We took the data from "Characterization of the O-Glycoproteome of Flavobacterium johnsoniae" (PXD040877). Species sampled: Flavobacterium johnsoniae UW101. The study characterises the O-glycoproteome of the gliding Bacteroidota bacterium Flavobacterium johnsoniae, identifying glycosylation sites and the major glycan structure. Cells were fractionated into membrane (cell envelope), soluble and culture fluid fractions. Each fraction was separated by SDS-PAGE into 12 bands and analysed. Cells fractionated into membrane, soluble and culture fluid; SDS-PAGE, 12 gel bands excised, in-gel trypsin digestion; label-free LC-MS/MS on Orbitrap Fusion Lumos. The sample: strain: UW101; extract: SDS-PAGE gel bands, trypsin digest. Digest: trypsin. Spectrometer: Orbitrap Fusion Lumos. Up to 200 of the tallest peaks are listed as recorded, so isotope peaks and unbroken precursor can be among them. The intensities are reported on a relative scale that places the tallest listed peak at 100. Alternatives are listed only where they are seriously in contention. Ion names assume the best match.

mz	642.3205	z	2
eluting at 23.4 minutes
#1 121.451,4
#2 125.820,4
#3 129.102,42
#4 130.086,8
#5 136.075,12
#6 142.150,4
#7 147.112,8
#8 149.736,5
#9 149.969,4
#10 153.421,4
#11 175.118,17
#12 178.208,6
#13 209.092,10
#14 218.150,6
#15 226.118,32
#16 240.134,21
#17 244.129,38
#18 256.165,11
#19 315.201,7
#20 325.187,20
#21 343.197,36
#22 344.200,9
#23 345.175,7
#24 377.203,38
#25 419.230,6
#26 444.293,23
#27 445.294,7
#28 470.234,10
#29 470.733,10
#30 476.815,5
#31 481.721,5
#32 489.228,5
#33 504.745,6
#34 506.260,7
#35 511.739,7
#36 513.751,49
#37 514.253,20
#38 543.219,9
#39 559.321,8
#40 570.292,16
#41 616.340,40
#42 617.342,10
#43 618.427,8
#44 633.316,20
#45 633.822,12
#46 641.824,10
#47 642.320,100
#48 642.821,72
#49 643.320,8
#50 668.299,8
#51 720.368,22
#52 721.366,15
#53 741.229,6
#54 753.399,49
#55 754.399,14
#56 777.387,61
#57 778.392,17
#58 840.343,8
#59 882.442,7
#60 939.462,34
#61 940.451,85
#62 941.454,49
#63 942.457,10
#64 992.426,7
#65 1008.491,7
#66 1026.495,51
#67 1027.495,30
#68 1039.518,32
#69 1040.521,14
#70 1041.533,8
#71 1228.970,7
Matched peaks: [(175.118, "y1"), (240.134, "b3-H2O"), (345.175, "b4"), (377.203, "y7++"), (444.293, "y4"), (445.294, "y4 isotope"), (470.234, "y9++"), (470.733, "y9++ isotope"), (504.745, "y10-H2O++"), (513.751, "y10++"), (514.253, "y10++ isotope"), (559.321, "y5"), (570.292, "y11++"), (616.340, "y6"), (617.342, "y6 isotope"), (633.316, "precursor-H2O++"), (633.822, "precursor-H2O++ isotope"), (642.320, "precursor++"), (642.821, "precursor++ isotope"), (643.320, "precursor++ 2nd isotope"), (668.299, "b7"), (753.399, "y7"), (754.399, "y7 isotope"), (840.343, "b9"), (882.442, "y8"), (939.462, "y9"), (1008.491, "y10-H2O"), (1026.495, "y10"), (1027.495, "y10 isotope")]
Ranking: {"GSLSGEHGDGIVR": "99%"}
Mass error: -0.1 ppm | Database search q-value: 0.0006 | Protein: D-lactate dehydrogenase (Cytochrome) (Fjoh_2129, A5FI06) | Protein positions: 478-490 | Observed mass: 1282.626 Da | Residues the ladder does not order: G1-S2, G10-V12
Probably co-isolated: DKVYGPGNAYAK, 2+, precursor 641.82. Ions: y1 147.112, y2 218.150, b2 244.129, b3 343.197, b4 506.260, y7 720.368, y8 777.387, y9 940.451, y10 1039.518